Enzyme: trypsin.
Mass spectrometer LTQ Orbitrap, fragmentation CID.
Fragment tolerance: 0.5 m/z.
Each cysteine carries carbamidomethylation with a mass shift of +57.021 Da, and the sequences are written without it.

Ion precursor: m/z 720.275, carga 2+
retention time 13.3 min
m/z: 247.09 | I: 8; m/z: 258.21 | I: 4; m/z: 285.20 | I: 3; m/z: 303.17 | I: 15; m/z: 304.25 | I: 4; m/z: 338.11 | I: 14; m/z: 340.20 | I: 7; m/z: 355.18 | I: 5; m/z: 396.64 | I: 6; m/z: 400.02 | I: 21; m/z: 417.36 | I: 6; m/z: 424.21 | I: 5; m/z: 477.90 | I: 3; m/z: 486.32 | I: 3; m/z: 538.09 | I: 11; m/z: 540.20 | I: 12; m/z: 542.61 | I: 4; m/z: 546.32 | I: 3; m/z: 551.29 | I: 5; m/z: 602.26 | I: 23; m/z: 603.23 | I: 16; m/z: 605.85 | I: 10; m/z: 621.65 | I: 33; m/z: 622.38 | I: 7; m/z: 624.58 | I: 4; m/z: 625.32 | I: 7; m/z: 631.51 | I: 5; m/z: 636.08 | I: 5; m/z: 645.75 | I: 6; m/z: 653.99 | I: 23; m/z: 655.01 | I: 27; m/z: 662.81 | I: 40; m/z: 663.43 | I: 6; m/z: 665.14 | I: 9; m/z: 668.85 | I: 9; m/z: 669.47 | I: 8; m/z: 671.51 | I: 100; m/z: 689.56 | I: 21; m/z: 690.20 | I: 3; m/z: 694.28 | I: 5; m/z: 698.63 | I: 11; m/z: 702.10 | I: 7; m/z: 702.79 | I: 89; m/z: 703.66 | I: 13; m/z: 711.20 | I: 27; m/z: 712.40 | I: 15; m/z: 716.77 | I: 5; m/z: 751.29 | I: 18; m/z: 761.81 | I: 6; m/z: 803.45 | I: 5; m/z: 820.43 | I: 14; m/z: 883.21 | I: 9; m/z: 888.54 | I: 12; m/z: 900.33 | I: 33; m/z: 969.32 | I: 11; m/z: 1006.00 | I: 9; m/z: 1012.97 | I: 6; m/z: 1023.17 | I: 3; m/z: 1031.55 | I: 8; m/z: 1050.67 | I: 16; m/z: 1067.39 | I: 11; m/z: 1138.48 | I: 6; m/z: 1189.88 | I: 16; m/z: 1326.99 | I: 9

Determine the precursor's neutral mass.
Neutral mass = 2 × (m/z − 1.00728) = 1438.535 Da.

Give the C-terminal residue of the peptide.
Arginine [R].

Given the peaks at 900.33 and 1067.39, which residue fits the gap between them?
Spacing 167.06 -> serine (S) with phosphorylation, residue mass 167.00.

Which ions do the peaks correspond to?
303.17 y2, 417.36 y3, 602.26 y5, 689.56 y6, 803.45 y7, 900.33 y8, 1067.39 y9, 258.21 b2, 540.20 b4, 751.29 b6, 1023.17 b9, 285.20 y2-H2O, 969.32 y9-H3PO4, 355.18 b3-H2O, 671.51 precursor-H3PO4++, 711.20 precursor-H2O++

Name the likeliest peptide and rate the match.
CPDS(ph)PNSGQNQR (0.99)

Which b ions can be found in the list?
b2, b4, b6 and b9.

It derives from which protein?
Protein hinderin (Kiaa1328, Q6NZK5), residues 468 to 479 (not unique: other genes encoding it, 1).